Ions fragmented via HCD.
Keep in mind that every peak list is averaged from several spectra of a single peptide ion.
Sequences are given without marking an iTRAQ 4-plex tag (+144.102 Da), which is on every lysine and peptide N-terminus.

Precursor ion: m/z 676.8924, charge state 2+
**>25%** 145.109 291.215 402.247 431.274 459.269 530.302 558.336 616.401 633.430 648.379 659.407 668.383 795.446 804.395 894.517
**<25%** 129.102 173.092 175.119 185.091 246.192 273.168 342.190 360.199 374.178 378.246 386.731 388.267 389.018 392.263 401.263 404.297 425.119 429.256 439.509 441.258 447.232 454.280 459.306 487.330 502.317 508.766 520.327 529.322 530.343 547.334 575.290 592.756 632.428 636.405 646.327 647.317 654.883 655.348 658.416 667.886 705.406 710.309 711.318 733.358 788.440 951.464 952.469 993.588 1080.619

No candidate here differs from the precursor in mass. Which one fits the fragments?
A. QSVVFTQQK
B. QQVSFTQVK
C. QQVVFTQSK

Option A. Looking at matched b and y ions, we get 12 for A, 3 for B and 4 for C.

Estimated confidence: 0.99
Annotation:
291.215	y(1)
648.379	y(4)
558.336	b(4)
795.446	y(5)
668.383	prec-NH3²⁺
145.109	tag ion
894.517	y(6)
402.247	y(2)-NH3
459.269	b(3)
431.274	a(3)
530.302	y(3)-NH3
667.886	prec-H2O²⁺
441.258	b(3)-H2O
529.322	y(3)-H2O
401.263	y(2)-H2O
273.168	b(1)
1080.619	y(8)
705.406	b(5)
547.334	y(3)
360.199	b(2)
530.343	a(4)
993.588	y(7)
342.190	b(2)-H2O
788.440	b(6)-H2O